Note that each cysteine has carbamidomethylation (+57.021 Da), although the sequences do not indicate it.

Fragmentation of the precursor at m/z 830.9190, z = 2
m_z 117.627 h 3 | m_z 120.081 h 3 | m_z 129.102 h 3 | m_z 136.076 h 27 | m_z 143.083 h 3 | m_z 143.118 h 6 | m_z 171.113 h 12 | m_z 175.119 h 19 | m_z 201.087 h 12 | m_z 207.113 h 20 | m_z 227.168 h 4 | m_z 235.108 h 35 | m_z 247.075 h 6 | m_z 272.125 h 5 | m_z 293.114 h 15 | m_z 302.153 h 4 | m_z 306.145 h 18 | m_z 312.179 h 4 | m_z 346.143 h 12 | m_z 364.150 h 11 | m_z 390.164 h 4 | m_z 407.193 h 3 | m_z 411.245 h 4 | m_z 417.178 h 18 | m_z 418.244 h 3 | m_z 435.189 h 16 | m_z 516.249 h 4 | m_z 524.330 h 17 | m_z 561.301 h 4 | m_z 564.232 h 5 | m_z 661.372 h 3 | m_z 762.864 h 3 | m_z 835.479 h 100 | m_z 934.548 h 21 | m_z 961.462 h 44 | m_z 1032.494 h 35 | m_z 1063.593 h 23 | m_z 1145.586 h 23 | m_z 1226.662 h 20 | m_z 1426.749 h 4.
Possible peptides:
1. YAAEYEVPVDLVHR (99%)
Modifications: none | Chemical formula: C76H113N19O23 | Calculated mass: 1659.8257 Da | Error: -1.3 ppm | Matched intensity: 71% | Cleavages seen: 10 of 13 | Protein: Lytic transglycosylase, catalytic (Pden_0550, A1AZG8) | Precursor neutral mass: 1659.823 Da | Residues the ladder does not order: Y1-A2, P8-D10
Ion assignments: 175.119 y1, 312.179 y2, 411.245 y3, 524.330 y4, 835.479 y7, 418.244 y7(2+), 934.548 y8, 1063.593 y9, 1226.662 y10, 235.108 b2, 306.145 b3, 435.189 b4, 417.178 b4-H2O, 207.113 a2, 407.193 a4, 143.083 int(AA), 201.087 int(AE), 272.125 int(AAE), 293.114 int(EY), 346.143 int(AEY-H2O), 364.150 int(AEY), 661.372 int(PVDLVH), 136.076 Imm-Y

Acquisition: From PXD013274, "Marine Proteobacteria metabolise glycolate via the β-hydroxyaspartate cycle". Taxonomy: Paracoccus denitrificans PD1222. Experimental condition: strain: PD1222; material: cells; time: mid-exponential phase; extract: SDS lysate, tryptic peptides (SP3). Protein cleavage by trypsin. The measurements were made on Q Exactive.